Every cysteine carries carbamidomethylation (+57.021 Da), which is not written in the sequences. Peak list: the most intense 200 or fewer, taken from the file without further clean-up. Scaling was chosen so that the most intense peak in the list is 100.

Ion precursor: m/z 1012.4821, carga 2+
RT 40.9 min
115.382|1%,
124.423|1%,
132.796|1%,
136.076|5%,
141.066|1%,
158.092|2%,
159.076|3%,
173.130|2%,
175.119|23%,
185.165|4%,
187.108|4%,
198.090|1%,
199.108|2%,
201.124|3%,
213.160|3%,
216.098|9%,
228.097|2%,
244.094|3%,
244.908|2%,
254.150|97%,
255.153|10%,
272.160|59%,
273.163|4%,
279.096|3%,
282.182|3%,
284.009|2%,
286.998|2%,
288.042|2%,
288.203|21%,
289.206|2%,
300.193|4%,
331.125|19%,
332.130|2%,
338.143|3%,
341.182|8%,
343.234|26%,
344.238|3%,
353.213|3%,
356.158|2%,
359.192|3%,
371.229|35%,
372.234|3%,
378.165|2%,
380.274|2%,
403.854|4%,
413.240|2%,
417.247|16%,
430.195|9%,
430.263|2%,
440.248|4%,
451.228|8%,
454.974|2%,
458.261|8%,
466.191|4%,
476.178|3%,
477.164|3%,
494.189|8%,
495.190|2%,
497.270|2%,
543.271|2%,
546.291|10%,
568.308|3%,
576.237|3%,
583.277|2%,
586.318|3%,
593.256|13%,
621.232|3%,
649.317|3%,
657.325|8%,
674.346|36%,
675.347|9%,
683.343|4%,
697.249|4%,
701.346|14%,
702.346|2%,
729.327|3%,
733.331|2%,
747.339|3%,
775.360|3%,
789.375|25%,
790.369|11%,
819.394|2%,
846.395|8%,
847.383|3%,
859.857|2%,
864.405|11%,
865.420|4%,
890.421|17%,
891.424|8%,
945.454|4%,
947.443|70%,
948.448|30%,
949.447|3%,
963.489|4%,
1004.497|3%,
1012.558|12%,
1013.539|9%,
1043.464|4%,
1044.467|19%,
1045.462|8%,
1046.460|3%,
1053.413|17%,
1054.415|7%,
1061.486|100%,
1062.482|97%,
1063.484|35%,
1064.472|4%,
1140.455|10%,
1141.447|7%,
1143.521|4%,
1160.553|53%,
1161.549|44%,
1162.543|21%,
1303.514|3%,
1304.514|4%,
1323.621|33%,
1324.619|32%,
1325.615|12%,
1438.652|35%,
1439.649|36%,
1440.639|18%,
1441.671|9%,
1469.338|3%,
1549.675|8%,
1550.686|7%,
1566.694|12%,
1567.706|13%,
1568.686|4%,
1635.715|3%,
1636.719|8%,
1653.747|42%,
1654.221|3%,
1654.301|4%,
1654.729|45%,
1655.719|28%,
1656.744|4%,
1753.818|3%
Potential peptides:
1. ASLVSQDYVNGTDQEEIR (99%)
Elemental formula: C84H134N24O34 | Calculated mass: 2022.9494 Da | Precursor mass error: +0.1 ppm | Matched intensity: 79% | Bond coverage: 16 of 17 | Protein: Mediator of RNA polymerase II transcription subunit 28 (MED28, Q9H204) | Observed mass: 2022.950 Da
Peak labels:
m/z 1061.486: y9
m/z 254.150: b3-H2O
m/z 1062.482: y9 13C
m/z 947.443: y8
m/z 272.160: b3
m/z 1160.553: y10
m/z 1161.549: y10 13C
m/z 1653.747: y14
m/z 674.346: y5
m/z 1439.649: y12 13C
m/z 371.229: b4
m/z 1438.652: y12
m/z 1063.484: y9 13C2
m/z 1323.621: y11
m/z 1324.619: y11 13C
m/z 948.448: y8 13C
m/z 343.234: a4
m/z 789.375: y6
m/z 175.119: y1
m/z 1162.543: y10 13C2
m/z 288.203: y2
m/z 1044.467: y9-NH3
m/z 331.125: int(SQD)
m/z 890.421: y7
m/z 417.247: y3
m/z 701.346: b7
m/z 1567.706: y13 13C
m/z 1325.615: y11 13C2
m/z 1566.694: y13
m/z 864.405: b8
m/z 546.291: y4
m/z 255.153: b3-H2O 13C
m/z 675.347: y5 13C
m/z 430.195: int(VSQD)
m/z 216.098: int(SQ)
m/z 846.395: b8-H2O
m/z 494.189: int(SQDY)
m/z 657.325: y5-NH3
m/z 1045.462: y9-NH3 13C
m/z 1549.675: y13-NH3
m/z 1636.719: y14-NH3
m/z 458.261: b5
m/z 891.424: y7 13C
m/z 1550.686: y13-NH3 13C
m/z 136.076: Y immonium
m/z 440.248: b5-H2O
m/z 185.165: int(LV-CO)
m/z 273.163: b3 13C
m/z 300.193: int(SLV)
m/z 1143.521: y10-NH3
m/z 187.108: int(VS)
m/z 372.234: b4 13C
m/z 344.238: a4 13C
m/z 1635.715: y14-H2O
m/z 213.160: int(LV)
m/z 847.383: b8-NH3
m/z 201.124: int(SL)
m/z 949.447: y8 13C2
m/z 282.182: int(SLV-H2O)
m/z 279.096: int(DY)
m/z 159.076: b2
m/z 568.308: b6-H2O
m/z 244.094: int(QD)
m/z 1046.460: y9-NH3 13C2
m/z 586.318: b6
m/z 702.346: b7 13C
m/z 332.130: int(SQD) 13C
m/z 289.206: y2 13C
m/z 430.263: a5
m/z 495.190: int(SQDY) 13C
m/z 378.165: int(DYV)
m/z 158.092: y1-NH3
m/z 173.130: int(SL-CO)
m/z 141.066: b2-H2O

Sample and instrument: Species of origin: Homo sapiens. The data were collected using HCD fragmentation.